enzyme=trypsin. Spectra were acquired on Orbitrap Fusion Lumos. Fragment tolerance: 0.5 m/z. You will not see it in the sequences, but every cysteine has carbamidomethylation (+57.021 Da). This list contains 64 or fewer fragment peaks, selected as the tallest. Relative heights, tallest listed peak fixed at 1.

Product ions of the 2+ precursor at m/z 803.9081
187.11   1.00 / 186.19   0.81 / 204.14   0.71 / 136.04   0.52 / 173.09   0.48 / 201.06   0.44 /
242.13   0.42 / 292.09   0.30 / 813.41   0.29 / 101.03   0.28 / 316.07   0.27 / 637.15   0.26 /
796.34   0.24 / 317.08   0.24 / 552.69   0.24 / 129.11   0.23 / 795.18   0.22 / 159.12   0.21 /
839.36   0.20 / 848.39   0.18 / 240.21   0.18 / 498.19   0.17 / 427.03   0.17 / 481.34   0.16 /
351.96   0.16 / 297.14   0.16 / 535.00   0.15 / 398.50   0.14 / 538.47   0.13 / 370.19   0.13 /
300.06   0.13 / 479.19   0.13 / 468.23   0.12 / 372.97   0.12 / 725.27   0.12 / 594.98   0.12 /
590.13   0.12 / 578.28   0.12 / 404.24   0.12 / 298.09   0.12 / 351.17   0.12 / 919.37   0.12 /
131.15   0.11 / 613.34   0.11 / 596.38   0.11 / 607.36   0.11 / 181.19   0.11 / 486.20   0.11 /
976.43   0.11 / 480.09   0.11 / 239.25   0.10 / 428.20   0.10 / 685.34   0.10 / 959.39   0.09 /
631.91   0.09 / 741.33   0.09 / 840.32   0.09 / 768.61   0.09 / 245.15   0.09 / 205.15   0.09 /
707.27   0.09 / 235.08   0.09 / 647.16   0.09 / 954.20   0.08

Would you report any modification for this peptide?
No modification to report.

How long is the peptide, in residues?
Its length is 14 residues.

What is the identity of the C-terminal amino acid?
Glycine, G.

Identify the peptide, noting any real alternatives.
QKLQDEAYQVSLQG - 99%

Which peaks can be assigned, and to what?
101.03  a1
136.04  immonium Y
186.19  y2-H2O
187.11  y2-NH3
204.14  y2
239.25  b2-H2O
240.21  b2-NH3
370.19  b3
404.24  y4
481.34  b4-NH3
486.20  y5-NH3
498.19  b4
596.38  b5-NH3
613.34  b5
725.27  b6-NH3
796.34  b7-NH3
813.41  b7
848.39  y8-NH3
959.39  b8-NH3
976.43  b8

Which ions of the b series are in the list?
b3, b4, b5, b7 and b8.